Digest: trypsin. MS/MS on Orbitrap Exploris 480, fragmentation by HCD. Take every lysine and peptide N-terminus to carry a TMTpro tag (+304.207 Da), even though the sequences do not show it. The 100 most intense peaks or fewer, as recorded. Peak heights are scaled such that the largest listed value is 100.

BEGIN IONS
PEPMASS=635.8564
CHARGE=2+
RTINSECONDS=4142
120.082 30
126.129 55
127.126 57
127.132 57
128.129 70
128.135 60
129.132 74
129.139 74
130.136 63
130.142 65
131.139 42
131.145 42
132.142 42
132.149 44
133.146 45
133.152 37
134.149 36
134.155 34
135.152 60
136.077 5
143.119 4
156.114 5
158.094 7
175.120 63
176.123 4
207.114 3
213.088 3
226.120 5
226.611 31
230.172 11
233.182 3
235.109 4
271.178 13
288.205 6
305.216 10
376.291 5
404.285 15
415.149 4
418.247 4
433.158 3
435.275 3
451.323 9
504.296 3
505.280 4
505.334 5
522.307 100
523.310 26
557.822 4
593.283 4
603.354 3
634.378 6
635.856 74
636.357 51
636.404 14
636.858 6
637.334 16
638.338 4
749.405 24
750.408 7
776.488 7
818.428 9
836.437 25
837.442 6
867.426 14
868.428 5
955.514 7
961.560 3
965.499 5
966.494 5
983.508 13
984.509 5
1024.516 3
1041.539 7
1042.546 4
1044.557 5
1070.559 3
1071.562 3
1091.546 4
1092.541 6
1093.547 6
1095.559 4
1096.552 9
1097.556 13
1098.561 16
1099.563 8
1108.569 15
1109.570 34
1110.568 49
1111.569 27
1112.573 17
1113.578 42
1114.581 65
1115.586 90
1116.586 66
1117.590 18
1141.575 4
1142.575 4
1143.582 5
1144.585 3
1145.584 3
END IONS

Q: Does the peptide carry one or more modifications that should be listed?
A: No, nothing to report.

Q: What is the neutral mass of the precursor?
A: The neutral mass is 1269.698 Da, from (m/z − 1.00728) × 2.

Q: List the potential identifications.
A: VTEDSFIR (confident)

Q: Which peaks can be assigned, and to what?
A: [(120.082, "immonium F"), (126.129, "tag reporter"), (127.126, "tag reporter"), (127.132, "tag reporter"), (128.129, "tag reporter"), (128.135, "tag reporter"), (129.132, "tag reporter"), (129.139, "tag reporter"), (130.136, "tag reporter"), (130.142, "tag reporter"), (131.139, "tag reporter"), (131.145, "tag reporter"), (132.142, "tag reporter"), (132.149, "tag reporter"), (133.146, "tag reporter"), (133.152, "tag reporter"), (134.149, "tag reporter"), (134.155, "tag reporter"), (135.152, "tag reporter"), (158.094, "y1-NH3"), (175.120, "y1"), (176.123, "y1+i"), (271.178, "y2-NH3"), (288.205, "y2"), (305.216, "cleaved tag"), (376.291, "a1"), (404.285, "b1"), (418.247, "y3-NH3"), (433.158, "internal TEDS"), (435.275, "y3"), (504.296, "y4-H2O"), (505.280, "y4-NH3"), (505.334, "b2"), (522.307, "y4"), (523.310, "y4+i"), (635.856, "precursor^2"), (636.357, "precursor^2+i"), (636.858, "precursor^2+2i"), (749.405, "b4"), (750.408, "b4+i"), (818.428, "b5-H2O"), (836.437, "b5"), (837.442, "b5+i"), (867.426, "y7"), (868.428, "y7+i"), (955.514, "a6"), (965.499, "b6-H2O"), (966.494, "b6-H2O+i"), (983.508, "b6"), (984.509, "b6+i")]